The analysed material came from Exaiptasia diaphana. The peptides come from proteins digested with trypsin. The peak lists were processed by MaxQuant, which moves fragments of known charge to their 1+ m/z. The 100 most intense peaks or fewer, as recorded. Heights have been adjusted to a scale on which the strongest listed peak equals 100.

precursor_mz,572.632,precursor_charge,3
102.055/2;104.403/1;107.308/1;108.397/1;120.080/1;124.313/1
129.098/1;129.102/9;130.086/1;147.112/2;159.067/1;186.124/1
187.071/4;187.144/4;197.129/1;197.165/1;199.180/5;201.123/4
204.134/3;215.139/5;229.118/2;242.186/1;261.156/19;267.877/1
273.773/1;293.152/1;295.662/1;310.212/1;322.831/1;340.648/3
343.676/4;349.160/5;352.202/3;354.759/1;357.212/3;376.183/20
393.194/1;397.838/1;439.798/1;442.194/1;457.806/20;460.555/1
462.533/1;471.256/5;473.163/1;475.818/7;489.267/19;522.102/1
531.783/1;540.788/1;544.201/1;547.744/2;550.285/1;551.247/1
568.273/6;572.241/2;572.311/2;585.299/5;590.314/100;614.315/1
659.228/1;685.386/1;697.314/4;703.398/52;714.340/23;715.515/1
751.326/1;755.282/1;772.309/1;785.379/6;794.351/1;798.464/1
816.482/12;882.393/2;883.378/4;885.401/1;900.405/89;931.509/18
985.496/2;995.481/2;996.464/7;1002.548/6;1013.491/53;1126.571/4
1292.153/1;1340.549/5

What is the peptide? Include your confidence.
KIDNNEADLITLDGGK [99%]

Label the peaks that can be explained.
102.055 → immonium E
129.102 → y1-H2O
130.086 → y1-NH3
147.112 → y1
186.124 → y2-H2O
187.071 → int(AD)
187.144 → int(IT-CO)
197.129 → int(IT-H2O)
201.123 → int(ID-CO)
204.134 → y2
215.139 → int(IT)
229.118 → int(ID)
242.186 → b2
261.156 → y3
293.152 → b5++
295.662 → y6++
349.160 → b6-NH3++
352.202 → y7++
357.212 → b3
376.183 → y4
393.194 → b7++
442.194 → b8-NH3++
471.256 → b4
473.163 → int(DNNE)
489.267 → y5
568.273 → b5-NH3
585.299 → b5
590.314 → y6
614.315 → b11++
685.386 → y7-H2O
697.314 → b6-NH3
703.398 → y7
714.340 → b6
785.379 → b7
816.482 → y8
882.393 → b8-H2O
883.378 → b8-NH3
900.405 → b8
931.509 → y9
985.496 → a9
995.481 → b9-H2O
996.464 → b9-NH3
1002.548 → y10
1013.491 → b9
1126.571 → b10

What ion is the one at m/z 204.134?
It is y2 at m/z 204.134: the last 2 residues (GK), charge 1+.